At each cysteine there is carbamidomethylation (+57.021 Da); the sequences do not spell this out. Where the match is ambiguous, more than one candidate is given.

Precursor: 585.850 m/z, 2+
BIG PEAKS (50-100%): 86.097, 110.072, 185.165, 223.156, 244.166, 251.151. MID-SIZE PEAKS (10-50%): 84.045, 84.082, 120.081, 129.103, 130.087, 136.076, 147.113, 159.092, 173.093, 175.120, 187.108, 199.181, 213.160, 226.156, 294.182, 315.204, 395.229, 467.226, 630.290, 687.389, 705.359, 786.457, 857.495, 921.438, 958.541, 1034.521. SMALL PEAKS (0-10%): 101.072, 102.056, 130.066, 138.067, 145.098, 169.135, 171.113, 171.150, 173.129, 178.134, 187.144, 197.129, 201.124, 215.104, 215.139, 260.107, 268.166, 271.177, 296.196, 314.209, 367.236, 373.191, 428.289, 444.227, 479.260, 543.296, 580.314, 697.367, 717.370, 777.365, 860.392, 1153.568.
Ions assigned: 84.082 = K-NH3 immonium, 86.097 = L/I immonium, 129.103 = y1-H2O, 130.087 = y1-NH3, 145.098 = int. TA-CO, 147.113 = y1, 171.113 = int. AV, 173.093 = int. TA, 185.165 = a2, 187.144 = int. LT-CO, 197.129 = int. LT-H2O, 213.160 = b2, 215.139 = int. LT, 226.156 = y2-H2O, 244.166 = y2, 260.107 = int. VC, 296.196 = b3-H2O, 314.209 = b3, 315.204 = y3, 367.236 = b4-H2O, 373.191 = int. CVL, 428.289 = y4, 444.227 = int. CVLA, 687.389 = y6, 786.457 = y7, 857.495 = y8, 958.541 = y9
Best hit: VLTAVCVLAPK [0.99]
Protein: Maf-like protein (SMACR_02861, A0A8S8ZX43) | Species: Sordaria macrospora | Observed mass: 1169.685 Da

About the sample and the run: This one is from Sordaria macrospora. Experimental condition: material: mycelium; medium: Sordaria Westergaard's medium with 50 nM biotin and 40 mg/L arginine; time: 4 days growth; treatment: biotin boost 10 µM, 30 min; extract: biotin affinity purification (Strep-Tactin). Digestion protease: trypsin. The mass spectrometer used for acquisition was Q Exactive HF. Fragments with a clear isotope pattern were recalculated as singly charged ions.